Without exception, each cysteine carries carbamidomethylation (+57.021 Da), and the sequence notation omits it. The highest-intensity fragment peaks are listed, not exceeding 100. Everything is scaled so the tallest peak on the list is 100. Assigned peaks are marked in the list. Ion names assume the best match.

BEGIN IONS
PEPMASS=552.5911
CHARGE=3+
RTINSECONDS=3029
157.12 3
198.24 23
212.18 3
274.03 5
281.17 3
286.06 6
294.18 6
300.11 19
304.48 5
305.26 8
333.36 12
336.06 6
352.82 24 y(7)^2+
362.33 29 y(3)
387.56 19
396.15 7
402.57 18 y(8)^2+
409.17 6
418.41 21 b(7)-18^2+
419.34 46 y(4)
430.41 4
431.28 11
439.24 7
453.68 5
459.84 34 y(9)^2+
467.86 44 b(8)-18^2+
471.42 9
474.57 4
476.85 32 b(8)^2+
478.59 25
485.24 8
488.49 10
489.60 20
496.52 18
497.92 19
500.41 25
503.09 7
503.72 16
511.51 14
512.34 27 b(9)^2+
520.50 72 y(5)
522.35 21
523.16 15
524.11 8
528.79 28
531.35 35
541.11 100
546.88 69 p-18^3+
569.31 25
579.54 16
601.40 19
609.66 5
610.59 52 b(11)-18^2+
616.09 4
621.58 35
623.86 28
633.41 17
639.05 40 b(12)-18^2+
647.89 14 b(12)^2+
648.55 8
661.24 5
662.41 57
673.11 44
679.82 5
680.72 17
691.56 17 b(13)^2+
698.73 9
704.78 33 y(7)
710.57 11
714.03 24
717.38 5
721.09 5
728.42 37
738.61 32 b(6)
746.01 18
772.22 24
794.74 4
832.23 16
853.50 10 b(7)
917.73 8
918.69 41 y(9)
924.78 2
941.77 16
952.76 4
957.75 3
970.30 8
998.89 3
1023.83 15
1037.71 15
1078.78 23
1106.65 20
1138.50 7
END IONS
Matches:
* M[Oxidation]DEW[Trp->Kynurenin]GVDVALTGSQK (prob. 65%)
Precursor neutral mass: 1654.751 Da

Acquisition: The sample comes from Arabidopsis thaliana. The study identifies proteins that associate with the Arabidopsis plasma membrane SNARE SYP132. GFP-SYP132 and the control GPI-GFP were immunoprecipitated with GFP-trap from purified plasma membrane fractions, and the co-purified proteins were identified by LC-MS/MS. Conditions of this sample: material: plasma membrane fraction, GFP-trap co-immunoprecipitate. Digest: trypsin. How were the spectra acquired? On LTQ Orbitrap Elite, using CID. The fragment scans are low resolution (about ±0.5 m/z).